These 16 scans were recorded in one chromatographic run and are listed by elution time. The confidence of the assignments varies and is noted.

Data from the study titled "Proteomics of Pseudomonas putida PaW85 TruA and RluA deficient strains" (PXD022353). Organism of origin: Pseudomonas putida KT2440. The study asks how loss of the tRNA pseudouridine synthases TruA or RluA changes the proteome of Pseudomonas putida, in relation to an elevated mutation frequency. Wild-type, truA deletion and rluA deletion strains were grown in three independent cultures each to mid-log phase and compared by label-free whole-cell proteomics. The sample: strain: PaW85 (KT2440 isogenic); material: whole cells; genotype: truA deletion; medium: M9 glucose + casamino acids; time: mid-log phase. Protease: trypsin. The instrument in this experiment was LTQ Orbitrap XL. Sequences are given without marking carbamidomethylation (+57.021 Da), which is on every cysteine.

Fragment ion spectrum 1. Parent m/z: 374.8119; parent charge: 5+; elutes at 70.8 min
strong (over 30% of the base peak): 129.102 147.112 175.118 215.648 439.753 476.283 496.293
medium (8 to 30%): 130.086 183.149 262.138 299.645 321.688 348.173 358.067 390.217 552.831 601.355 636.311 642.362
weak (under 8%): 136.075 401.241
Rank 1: APDKAADPIIVHPDVRR (almost certain)
Modifications: none; Share of listed intensity explained: 60%
Annotation:
y1	175.118
y3^2	215.648
y5^2	321.688
y6^2	390.217
y10^3	401.241
y7^2	439.753
y8^2	496.293
y9^2	552.831
y10^2	601.355
y5	642.362

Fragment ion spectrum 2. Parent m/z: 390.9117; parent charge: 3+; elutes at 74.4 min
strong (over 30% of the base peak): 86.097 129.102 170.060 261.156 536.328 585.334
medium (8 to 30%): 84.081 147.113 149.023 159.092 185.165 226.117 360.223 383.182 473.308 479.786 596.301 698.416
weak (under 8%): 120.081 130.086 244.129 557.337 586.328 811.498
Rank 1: VLRSEILVNK (almost certain)
Modifications: none; Share of listed intensity explained: 75%
Annotation:
immonium K-NH3	84.081
immonium L/I	86.097
y1-H2O	129.102
y1-NH3	130.086
y1	147.113
a2	185.165
y2-NH3	244.129
y2	261.156
y3	360.223
y4	473.308
y8^2	479.786
y9^2	536.328
a5	557.337
b5	585.334
b6	698.416
b7	811.498

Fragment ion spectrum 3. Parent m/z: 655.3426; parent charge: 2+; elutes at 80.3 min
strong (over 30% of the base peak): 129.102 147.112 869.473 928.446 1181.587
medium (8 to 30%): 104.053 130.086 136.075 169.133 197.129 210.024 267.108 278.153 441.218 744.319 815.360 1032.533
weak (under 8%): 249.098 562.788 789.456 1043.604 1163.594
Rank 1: KGPVIASTDYMK (almost certain)
Modifications: none; Share of listed intensity explained: 89%
Annotation:
immonium M	104.053
y1-H2O	129.102
y1-NH3	130.086
immonium Y	136.075
y1	147.112
internal PV-CO	169.133
internal PV	197.129
y2	278.153
y3	441.218
y10^2	562.788
y6	744.319
y7	815.360
b9	869.473
y8	928.446
b10	1032.533
y11	1181.587

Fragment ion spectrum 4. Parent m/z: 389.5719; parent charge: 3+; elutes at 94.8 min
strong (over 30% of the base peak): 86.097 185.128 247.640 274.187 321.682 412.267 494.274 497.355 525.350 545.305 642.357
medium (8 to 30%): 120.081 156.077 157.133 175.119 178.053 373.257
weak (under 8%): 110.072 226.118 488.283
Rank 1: RVVGLPGDVVR (almost certain)
Modifications: none; Share of listed intensity explained: 72%
Annotation:
immonium L/I	86.097
b2-NH3^2	120.081
y1	175.119
y2	274.187
y6^2	321.682
y3	373.257
b4	412.267
y4	488.283
a5	497.355
b5	525.350
y5	545.305
y6	642.357

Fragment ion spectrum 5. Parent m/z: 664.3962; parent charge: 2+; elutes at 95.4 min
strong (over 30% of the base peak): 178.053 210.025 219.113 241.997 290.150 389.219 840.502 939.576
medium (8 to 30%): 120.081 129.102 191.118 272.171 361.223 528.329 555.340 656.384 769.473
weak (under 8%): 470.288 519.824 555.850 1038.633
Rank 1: FAAVVALQKQPR (almost certain)
Modifications: none; Share of listed intensity explained: 65%
Annotation:
immonium F	120.081
a2	191.118
b2	219.113
y2	272.171
b3	290.150
a4	361.223
b4	389.219
y8^2	470.288
y9^2	519.824
y4	528.329
y10^2	555.340
y5	656.384
y6	769.473
y7	840.502
y8	939.576
y9	1038.633

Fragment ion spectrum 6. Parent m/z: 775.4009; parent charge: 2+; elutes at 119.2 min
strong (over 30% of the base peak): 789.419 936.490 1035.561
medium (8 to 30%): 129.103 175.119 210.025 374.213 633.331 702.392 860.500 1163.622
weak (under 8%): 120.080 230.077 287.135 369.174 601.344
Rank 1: LDGTQVFSTQVAQR (almost certain)
Modifications: none; Share of listed intensity explained: 87%
Annotation:
immonium F	120.080
y1	175.119
internal GTQ	287.135
b4-H2O	369.174
y3	374.213
y5	601.344
y6	702.392
y7	789.419
y8	936.490
y9	1035.561
y10	1163.622

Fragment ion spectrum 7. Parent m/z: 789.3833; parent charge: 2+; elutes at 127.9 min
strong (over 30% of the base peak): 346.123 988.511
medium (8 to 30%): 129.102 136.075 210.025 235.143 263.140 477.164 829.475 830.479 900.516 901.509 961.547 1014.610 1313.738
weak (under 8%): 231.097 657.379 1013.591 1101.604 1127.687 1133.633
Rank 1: TEDMLPICDKLDK (highly likely)
Modifications: only the fixed ones; Share of listed intensity explained: 51%
Annotation:
y1-H2O	129.102
b2	231.097
b3	346.123
b4	477.164
y8	988.511
y9	1101.604

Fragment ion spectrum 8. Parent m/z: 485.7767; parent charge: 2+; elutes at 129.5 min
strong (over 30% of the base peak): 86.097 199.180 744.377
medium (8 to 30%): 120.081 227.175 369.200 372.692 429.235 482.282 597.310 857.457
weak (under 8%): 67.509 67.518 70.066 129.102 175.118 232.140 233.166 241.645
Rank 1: LLFDLHGR (almost certain)
Modifications: none; Share of listed intensity explained: 96%
Annotation:
immonium L/I	86.097
immonium F	120.081
y1	175.118
a2	199.180
b2	227.175
y2	232.140
y4^2	241.645
y3	369.200
y6^2	372.692
y7^2	429.235
y4	482.282
y5	597.310
y6	744.377
y7	857.457

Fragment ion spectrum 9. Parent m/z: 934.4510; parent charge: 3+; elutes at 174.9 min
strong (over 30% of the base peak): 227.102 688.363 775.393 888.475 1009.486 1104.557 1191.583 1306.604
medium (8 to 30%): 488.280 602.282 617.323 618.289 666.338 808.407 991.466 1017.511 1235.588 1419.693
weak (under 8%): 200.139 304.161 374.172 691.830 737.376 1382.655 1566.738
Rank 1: NIAMHVAASNPEFLDSSEISAEAIER (almost certain)
Modifications: none; Share of listed intensity explained: 100%
Annotation:
a2	200.139
internal PE	227.102
y2	304.161
internal PEF	374.172
y4	488.280
internal PEFLD	602.282
y5	617.323
b12^2	618.289
b6	666.338
y6	688.363
b13^2	691.830
b7	737.376
y7	775.393
b8	808.407
y8	888.475
b10-H2O	991.466
b10	1009.486
y9	1017.511
y10	1104.557
y11	1191.583
b12	1235.588
y12	1306.604
b13	1382.655
y13	1419.693
y14	1566.738

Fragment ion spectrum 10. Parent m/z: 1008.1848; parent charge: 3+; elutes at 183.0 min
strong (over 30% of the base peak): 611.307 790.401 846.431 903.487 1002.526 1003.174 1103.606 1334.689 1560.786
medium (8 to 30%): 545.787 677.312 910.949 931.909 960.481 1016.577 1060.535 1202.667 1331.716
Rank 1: VTEGRPHVVDMIKNDEVSLIINTTEGR (highly likely)
Modifications: none; Share of listed intensity explained: 91%
Annotation:
b10^2	545.787
b11^2	611.307
y6	677.312
y7	790.401
b15^2	846.431
y8	903.487
b16^2	910.949
b17^2	960.481
precursor-NH3^3	1002.526
y9	1016.577
b19^2	1060.535
y10	1103.606
y11	1202.667
y12	1331.716
b12	1334.689
y14	1560.786

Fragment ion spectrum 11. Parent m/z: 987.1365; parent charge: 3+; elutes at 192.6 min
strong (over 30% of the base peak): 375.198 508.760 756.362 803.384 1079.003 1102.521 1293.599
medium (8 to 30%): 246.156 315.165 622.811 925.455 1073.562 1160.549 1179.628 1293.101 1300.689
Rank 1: ADRLANDPAYAEELADLDQRIEDEAR (about even)
Annotation:
y2	246.156
y3	375.198
y8^2	508.760
y10^2	622.811
b7	756.362
y19^2	1102.521
b23^2	1293.101
b23^2+i	1293.599

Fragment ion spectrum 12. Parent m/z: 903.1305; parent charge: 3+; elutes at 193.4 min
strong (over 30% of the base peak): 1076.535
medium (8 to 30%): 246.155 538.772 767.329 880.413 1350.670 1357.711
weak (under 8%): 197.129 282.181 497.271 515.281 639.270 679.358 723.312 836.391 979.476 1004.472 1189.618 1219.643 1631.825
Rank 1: ISNTVLKYGDQMPALPVLQYDDAR (highly likely)
Modifications: none; Share of listed intensity explained: 94%
Annotation:
internal PV	197.129
y2	246.155
internal PAL	282.181
b5-H2O	497.271
b5	515.281
y9^2	538.772
y5	639.270
y12^2	679.358
y6	767.329
y7	880.413
y8	979.476
y9	1076.535
y10	1189.618
b12	1350.670
y12	1357.711

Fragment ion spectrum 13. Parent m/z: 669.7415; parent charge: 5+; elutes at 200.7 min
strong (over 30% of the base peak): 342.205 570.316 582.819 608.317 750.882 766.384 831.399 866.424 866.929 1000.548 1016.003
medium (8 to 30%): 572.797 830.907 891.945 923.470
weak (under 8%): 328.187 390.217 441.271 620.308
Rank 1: NFKHALAFTNAVGEIAEAEGHHPGLLTEWGK (highly likely)
Modifications: none; Share of listed intensity explained: 69%
Annotation:
b3	390.217
b10^2	572.797
b11^2	608.317
y5	620.308
b14^2	750.882
y14^2	766.384
y15^2	830.907
y16^2	866.424
y16^2+i	866.929
y9	1000.548
y19^2	1016.003

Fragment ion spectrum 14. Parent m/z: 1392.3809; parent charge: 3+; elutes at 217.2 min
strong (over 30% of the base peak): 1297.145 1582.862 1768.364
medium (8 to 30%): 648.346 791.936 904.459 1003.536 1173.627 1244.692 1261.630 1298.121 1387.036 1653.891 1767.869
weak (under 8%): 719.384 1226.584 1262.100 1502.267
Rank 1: ATLLNKPVDWTQLDHVTSACAEAAPQLAGIVNAAPSAAFR (about even)
Annotation:
y6	648.346
y7	719.384
y16^2	791.936
y9	904.459
y10	1003.536
y12	1173.627
y13	1244.692
b23^2	1261.630
b24^2	1297.145
y16	1582.862
y17	1653.891
y34^2	1767.869
y34^2+i	1768.364

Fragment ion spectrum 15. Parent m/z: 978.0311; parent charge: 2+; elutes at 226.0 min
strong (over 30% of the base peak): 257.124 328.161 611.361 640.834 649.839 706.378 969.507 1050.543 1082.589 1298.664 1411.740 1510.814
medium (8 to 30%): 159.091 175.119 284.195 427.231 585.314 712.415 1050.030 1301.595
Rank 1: ARQAAITQEISEIVGGAAAV (highly likely)
Modifications: none; Share of listed intensity explained: 73%
Annotation:
internal GGAA	257.124
b11^2	585.314
b6	611.361
b12-H2O^2	640.834
b12^2	649.839
b13^2	706.378
b7	712.415
b9	969.507
b10	1082.589
b12	1298.664
b13	1411.740
b14	1510.814

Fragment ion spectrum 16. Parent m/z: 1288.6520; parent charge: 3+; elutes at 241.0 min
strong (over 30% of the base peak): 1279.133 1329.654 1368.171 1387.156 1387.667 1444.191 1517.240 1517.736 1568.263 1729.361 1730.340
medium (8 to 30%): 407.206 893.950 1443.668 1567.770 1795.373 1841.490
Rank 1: FKMPILTFIDTPGAYPGIDAEERNQSEAIAWNLR (about even)
Annotation:
b3	407.206
y15^2	893.950
y23^2	1279.133
y24^2	1329.654
y25^2	1387.156
y25^2+i	1387.667
y27^2	1517.240
y27^2+i	1517.736
y28^2	1567.770
y31^2	1729.361